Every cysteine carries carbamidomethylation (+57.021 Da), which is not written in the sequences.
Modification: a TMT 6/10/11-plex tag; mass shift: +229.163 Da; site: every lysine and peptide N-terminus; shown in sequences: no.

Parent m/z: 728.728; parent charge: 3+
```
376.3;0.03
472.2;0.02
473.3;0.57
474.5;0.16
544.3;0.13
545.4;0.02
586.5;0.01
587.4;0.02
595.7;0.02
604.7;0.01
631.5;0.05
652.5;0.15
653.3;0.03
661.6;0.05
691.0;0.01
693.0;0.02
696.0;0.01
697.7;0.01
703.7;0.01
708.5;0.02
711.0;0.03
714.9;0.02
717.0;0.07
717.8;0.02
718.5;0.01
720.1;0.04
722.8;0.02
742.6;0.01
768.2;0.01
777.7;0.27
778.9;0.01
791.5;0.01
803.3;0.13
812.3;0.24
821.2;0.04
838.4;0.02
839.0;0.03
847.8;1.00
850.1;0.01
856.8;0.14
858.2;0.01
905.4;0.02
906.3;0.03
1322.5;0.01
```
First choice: EAIQAYSESLMTSAPK (0.90)
Mods: only the fixed ones; Elemental formula: C90[13C]8H160N20[15N]2O31S; Matched intensity: 72%; Backbone bonds with an ion: 5 of 15; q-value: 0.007
Marked peaks:
mz,ion
376.3,y1
473.3,y2
474.5,y2 iso1
544.3,y3
545.4,y3 iso1
652.5,b10-H2O 2+
661.6,b10 2+
722.8,parent-H2O 3+
777.7,b12 2+
847.8,b14-H2O 2+
856.8,b14 2+

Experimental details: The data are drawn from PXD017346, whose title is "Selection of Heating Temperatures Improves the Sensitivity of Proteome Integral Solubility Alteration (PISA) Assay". The sample originates from Homo sapiens. Sample conditions: material: cell line lysate. The proteins underwent trypsin digestion. Acquisition: CID on Orbitrap Fusion. Fragment masses are of low resolution, good to about 0.5 m/z.